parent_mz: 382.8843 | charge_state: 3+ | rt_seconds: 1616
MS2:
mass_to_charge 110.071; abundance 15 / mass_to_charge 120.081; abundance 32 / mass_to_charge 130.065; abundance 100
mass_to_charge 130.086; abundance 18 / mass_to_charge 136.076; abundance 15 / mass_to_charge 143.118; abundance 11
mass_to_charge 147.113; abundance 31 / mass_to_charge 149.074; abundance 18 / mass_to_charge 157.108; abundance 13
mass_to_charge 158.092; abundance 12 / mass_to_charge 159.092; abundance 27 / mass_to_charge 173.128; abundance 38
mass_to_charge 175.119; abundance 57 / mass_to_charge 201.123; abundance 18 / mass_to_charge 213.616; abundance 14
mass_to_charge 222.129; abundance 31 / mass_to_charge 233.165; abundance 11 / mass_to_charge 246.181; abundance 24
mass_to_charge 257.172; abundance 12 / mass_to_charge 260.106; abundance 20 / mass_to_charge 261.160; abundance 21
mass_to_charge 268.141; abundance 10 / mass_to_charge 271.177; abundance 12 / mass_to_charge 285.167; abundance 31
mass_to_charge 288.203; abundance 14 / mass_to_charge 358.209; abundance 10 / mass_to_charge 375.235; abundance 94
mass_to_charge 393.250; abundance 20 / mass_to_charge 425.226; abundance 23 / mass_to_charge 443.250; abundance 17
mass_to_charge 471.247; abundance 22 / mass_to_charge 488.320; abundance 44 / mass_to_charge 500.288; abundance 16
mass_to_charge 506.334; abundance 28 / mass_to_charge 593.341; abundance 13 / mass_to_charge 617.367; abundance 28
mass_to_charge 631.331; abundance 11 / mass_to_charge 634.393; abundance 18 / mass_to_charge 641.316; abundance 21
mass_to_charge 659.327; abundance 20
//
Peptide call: RQWTSLSLR, probability 99%
Mods: none
Elemental formula: C50H83N17O14
Monoisotopic mass: 1145.6305 Da
Mass error: +0.5 ppm
Cleavages seen: 6 of 8
Source protein: LIM domain and actin-binding protein 1 (LIMA1, Q9UHB6)
Location: 9-17
Taxon: Homo sapiens
Marked peaks: [(175.119, "y1"), (288.203, "y2"), (375.235, "y3"), (488.320, "y4"), (285.167, "b2"), (471.247, "b3"), (659.327, "b5"), (157.108, "y1-H2O"), (158.092, "y1-NH3"), (271.177, "y2-NH3"), (358.209, "y3-NH3"), (268.141, "b2-NH3"), (641.316, "b5-H2O"), (257.172, "a2"), (443.250, "a3"), (631.331, "a5"), (173.128, "SL-CO internal"), (201.123, "SL internal"), (159.092, "immonium W")]

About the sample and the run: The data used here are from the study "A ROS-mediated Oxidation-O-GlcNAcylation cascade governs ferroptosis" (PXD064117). Taxon: Homo sapiens. Recorded for this sample: material: gel band of OGT protein; extract: SDS-PAGE in-gel trypsin digest. The protease here was trypsin. Fragmentation: HCD; instrument: Orbitrap Fusion Lumos.